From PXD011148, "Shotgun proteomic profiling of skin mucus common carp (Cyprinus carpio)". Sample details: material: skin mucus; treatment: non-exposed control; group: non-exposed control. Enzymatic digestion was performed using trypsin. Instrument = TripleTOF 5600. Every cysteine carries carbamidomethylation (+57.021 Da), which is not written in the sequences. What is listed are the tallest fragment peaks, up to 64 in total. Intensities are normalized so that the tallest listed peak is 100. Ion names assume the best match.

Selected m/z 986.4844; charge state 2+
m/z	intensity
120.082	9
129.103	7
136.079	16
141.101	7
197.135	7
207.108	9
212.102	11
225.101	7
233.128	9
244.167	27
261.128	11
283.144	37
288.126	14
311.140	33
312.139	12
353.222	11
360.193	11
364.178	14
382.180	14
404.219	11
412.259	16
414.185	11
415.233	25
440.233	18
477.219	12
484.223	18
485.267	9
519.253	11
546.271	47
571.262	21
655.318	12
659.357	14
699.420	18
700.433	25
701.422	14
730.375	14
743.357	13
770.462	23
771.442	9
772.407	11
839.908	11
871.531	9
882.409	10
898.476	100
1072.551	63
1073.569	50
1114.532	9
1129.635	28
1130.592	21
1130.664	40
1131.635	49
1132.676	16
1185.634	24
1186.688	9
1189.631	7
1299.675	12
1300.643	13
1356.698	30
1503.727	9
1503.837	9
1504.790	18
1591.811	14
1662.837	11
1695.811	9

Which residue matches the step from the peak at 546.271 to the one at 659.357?
With a residue mass of 113.084, leucine or isoleucine (L/I) matches the gap of 113.086.

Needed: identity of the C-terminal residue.
K, lysine.

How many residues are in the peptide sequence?
19 residues.

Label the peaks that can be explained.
{"y9": 898.476, "y11": 1072.551, "y5": 546.271, "a2": 283.144, "b2": 311.140, "y14": 1356.698, "y2": 244.167, "y4": 415.233, "y12": 1185.634, "b3": 382.180, "y6": 659.357, "y13": 1299.675, "int(PAAI)": 353.222, "b8-18": 882.409, "imm F": 120.082, "y1-18": 129.103}

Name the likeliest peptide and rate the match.
YFASFGNLSSPAAIMGNPK (99%)

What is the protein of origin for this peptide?
Hemoglobin subunit beta-like (LOC109104650, A0A8C2IX81), residues 73 to 91 (shared; other genes: 10).

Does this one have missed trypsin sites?
No missed cleavages.